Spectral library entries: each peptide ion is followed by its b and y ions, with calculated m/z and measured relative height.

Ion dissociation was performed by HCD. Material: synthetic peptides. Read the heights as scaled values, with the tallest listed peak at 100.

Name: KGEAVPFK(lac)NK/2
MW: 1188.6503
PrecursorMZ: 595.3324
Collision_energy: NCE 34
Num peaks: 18
147.113 10 y1
186.124 5 b2
261.156 15 y2
315.166 33 b3
353.200 2 y5 2+
386.203 8 b4
461.272 16 y3
485.272 36 b5
531.285 3 y9 2+
582.325 2 b6
608.340 5 y4
705.393 100 y5
729.393 8 b7
804.461 13 y6
929.509 8 b8
1004.541 6 y8
1043.552 3 b9
1061.563 25 y9

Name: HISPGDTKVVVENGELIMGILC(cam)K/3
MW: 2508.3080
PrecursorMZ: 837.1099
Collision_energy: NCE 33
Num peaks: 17
147.113 71 y1
307.143 67 y2
338.182 39 b3
361.190 15 y6 2+
420.228 71 y3
492.257 15 b5
533.312 18 y4
590.333 85 y5
721.374 100 y6
834.458 46 y7
837.452 41 y15 2+
947.542 30 y8
1076.584 13 y9
1133.606 42 y10
1247.649 38 y11
1376.691 31 y12
1475.760 25 y13

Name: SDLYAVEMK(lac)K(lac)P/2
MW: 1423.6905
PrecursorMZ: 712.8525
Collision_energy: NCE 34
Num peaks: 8
116.071 100 y1
203.066 18 b2
316.150 69 b3
316.187 90 y2
479.214 12 b4
550.251 32 b5
649.319 19 b6
778.362 25 b7